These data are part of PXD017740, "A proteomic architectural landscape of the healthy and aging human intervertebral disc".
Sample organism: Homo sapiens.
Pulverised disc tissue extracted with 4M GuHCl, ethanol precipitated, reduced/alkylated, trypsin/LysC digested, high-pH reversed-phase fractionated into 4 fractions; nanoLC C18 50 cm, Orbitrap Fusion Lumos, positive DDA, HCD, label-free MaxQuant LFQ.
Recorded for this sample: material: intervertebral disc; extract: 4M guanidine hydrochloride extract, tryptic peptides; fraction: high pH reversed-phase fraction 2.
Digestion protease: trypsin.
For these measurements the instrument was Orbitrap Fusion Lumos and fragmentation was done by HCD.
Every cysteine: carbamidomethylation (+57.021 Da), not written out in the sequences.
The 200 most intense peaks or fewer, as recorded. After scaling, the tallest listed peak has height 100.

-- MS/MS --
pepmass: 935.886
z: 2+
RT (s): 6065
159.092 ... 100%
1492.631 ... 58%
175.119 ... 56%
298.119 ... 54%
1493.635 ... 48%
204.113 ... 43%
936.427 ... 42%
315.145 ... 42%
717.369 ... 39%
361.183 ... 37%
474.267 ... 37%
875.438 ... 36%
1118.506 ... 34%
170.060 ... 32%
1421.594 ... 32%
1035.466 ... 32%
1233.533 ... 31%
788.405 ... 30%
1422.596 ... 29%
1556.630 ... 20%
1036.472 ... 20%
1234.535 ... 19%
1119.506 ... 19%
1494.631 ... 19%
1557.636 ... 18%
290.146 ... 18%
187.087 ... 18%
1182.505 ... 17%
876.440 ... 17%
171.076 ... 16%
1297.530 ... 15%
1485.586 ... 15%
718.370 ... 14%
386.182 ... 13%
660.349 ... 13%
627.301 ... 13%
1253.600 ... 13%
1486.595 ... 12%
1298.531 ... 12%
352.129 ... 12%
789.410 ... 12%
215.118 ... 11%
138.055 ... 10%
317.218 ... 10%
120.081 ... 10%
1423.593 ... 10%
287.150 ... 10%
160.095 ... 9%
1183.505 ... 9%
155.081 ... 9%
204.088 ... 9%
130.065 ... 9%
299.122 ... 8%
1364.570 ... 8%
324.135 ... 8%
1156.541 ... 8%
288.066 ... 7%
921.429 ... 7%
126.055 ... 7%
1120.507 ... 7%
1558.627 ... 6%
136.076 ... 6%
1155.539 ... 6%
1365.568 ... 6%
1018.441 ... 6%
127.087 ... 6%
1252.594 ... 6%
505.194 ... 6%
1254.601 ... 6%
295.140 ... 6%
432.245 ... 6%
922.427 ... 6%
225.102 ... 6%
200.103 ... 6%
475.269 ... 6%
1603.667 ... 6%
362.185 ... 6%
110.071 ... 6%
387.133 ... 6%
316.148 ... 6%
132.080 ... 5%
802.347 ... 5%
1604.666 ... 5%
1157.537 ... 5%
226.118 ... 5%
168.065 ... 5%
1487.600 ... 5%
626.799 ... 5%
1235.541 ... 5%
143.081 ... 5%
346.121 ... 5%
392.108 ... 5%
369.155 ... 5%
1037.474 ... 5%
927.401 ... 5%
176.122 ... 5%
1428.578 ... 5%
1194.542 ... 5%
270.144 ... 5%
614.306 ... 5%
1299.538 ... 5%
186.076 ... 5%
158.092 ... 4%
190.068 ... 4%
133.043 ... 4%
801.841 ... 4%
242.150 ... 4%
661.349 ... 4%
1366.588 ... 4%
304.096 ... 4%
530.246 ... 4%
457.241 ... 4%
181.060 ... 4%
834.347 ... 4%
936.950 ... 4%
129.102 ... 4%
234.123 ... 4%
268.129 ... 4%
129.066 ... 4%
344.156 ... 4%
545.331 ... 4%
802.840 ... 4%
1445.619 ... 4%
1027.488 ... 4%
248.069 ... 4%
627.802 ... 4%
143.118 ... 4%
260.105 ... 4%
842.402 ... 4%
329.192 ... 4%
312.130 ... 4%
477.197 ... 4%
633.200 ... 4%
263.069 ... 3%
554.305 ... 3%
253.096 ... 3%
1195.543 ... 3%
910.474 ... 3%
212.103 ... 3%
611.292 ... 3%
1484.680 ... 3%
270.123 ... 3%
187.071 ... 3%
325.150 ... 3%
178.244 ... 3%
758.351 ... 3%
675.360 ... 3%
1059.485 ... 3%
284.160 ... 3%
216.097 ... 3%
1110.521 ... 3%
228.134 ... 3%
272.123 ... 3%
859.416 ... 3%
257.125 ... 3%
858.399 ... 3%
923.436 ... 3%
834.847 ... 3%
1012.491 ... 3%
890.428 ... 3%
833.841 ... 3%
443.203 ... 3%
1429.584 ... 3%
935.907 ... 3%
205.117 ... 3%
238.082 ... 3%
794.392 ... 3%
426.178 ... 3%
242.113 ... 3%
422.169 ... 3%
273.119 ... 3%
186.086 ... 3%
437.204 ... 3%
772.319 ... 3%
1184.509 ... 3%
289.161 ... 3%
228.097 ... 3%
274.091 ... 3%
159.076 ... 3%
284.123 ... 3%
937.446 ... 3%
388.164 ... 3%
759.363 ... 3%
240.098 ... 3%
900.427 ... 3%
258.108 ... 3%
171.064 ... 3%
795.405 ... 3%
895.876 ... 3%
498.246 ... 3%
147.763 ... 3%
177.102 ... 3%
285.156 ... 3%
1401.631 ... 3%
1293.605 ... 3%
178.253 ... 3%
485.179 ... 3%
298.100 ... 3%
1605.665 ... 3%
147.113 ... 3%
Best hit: WQAGMDM[Oxidation]CSAGWLADR
Confidence: 99%
Runners-up: none found
PTMs: oxidation on M7; Chemical formula: C78H115N23O25S3; Monoisotopic mass: 1869.7597 Da; Matched intensity: 63%; Bond coverage: 14 of 15; Measured neutral mass: 1869.757 Da; Specificity: one end was not made by the enzyme; Order not shown by the fragments: W1-Q2
Ion assignments:
  129.066 internal AG
  133.043 immonium C(cam)
  158.092 y1-NH3+
  159.076 internal SA
  159.092 immonium W
  160.095 immonium W isotope
  175.119 y1+
  176.122 y1+ isotope
  187.071 internal AD
  200.103 internal QA
  216.097 internal SAG
  248.069 internal CS
  257.125 internal QAG
  260.105 internal AGM
  263.069 internal DM[Oxidation]
  273.119 y2-NH3+
  287.150 a2+
  290.146 y2+
  298.119 b2-NH3+
  299.122 b2-NH3+ isotope
  304.096 internal GMD
  315.145 b2+
  316.148 b2+ isotope
  344.156 y3-NH3+
  361.183 y3+
  362.185 y3+ isotope
  369.155 b3-NH3+
  386.182 b3+
  388.164 internal QAGM
  426.178 b4-NH3+
  443.203 b4+
  457.241 y4-NH3+
  474.267 y4+
  475.269 y4+ isotope
  660.349 y5+
  661.349 y5+ isotope
  717.369 y6+
  718.370 y6+ isotope
  788.405 y7+
  789.410 y7+ isotope
  833.841 y15-H2O++
  834.347 y15-H2O++ isotope
  834.847 y15-H2O++ 2nd isotope
  875.438 y8+
  876.440 y8+ isotope
  1018.441 y9-NH3+
  1035.466 y9+
  1036.472 y9+ isotope
  1037.474 y9+ 2nd isotope
  1118.506 y10-CH4SO+
  1119.506 y10-CH4SO+ isotope
  1120.507 y10-CH4SO+ 2nd isotope
  1182.505 y10+
  1183.505 y10+ isotope
  1184.509 y10+ 2nd isotope
  1233.533 y11-CH4SO+
  1234.535 y11-CH4SO+ isotope
  1235.541 y11-CH4SO+ 2nd isotope
  1297.530 y11+
  1298.531 y11+ isotope
  1299.538 y11+ 2nd isotope
  1364.570 y12-CH4SO+
  1365.568 y12-CH4SO+ isotope
  1421.594 y13-CH4SO+
  1422.596 y13-CH4SO+ isotope
  1423.593 y13-CH4SO+ 2nd isotope
  1428.578 y12+
  1429.584 y12+ isotope
  1485.586 y13+
  1486.595 y13+ isotope
  1487.600 y13+ 2nd isotope
  1492.631 y14-CH4SO+
  1493.635 y14-CH4SO+ isotope
  1494.631 y14-CH4SO+ 2nd isotope
  1556.630 y14+
  1557.636 y14+ isotope
  1558.627 y14+ 2nd isotope